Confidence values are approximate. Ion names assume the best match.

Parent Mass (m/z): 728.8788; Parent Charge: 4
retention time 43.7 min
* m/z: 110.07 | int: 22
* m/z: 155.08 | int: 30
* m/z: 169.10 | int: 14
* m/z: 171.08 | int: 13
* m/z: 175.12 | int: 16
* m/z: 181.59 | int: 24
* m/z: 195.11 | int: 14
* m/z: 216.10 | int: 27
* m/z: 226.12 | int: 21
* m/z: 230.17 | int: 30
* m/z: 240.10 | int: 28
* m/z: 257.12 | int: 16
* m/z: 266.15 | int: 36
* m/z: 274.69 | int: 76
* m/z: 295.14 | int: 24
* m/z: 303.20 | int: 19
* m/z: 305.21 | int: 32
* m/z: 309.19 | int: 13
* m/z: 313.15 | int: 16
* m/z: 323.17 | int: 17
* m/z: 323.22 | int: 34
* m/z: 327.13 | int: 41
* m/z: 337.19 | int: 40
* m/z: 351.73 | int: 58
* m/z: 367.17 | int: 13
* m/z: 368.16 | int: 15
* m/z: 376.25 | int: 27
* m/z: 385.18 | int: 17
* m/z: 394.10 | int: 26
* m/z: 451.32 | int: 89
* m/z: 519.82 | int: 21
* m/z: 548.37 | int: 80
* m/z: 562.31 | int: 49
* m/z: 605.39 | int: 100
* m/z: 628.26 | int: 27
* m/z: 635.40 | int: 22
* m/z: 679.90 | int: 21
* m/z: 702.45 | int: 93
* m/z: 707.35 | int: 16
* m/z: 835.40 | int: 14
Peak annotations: [(451.32, "y1 +K(tmtpro)"), (548.37, "y2 +P"), (274.69, "y2 2+"), (605.39, "y3 +G"), (303.20, "y3 2+"), (702.45, "y4 +P"), (351.73, "y4 2+"), (519.82, "y8 2+"), (216.10, "b3 +GGT"), (313.15, "b4 +P"), (295.14, "b4-H2O"), (155.08, "internal PG"), (169.10, "internal PA"), (195.11, "internal PP"), (226.12, "internal PQ"), (257.12, "internal QQ"), (266.15, "internal PPA"), (323.17, "internal PPQ"), (337.19, "internal PPAA"), (385.18, "internal QQQ"), (707.35, "internal PPQQQQ"), (305.21, "whole tag")]
Top hit: GGTPPQQQQQQQQQPGASPPAAPGPK(tmtpro)
Certainty: 90%
Formula: C118[13C]7H199N37[15N]2O41
Precursor mass error: -0.0 ppm
Intensity explained: 66%
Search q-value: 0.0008
Measured neutral mass: 2911.486 Da
Residues the ladder does not order: G1-T3, P5-S18, P19-A22

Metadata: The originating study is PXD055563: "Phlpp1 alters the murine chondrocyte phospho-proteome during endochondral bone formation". Species sampled: Mus musculus. Sample details: material: chondrocytes; extract: total protein (unenriched); fraction: 03. The digesting enzyme was trypsin. Note that the instrument was Orbitrap Fusion Lumos.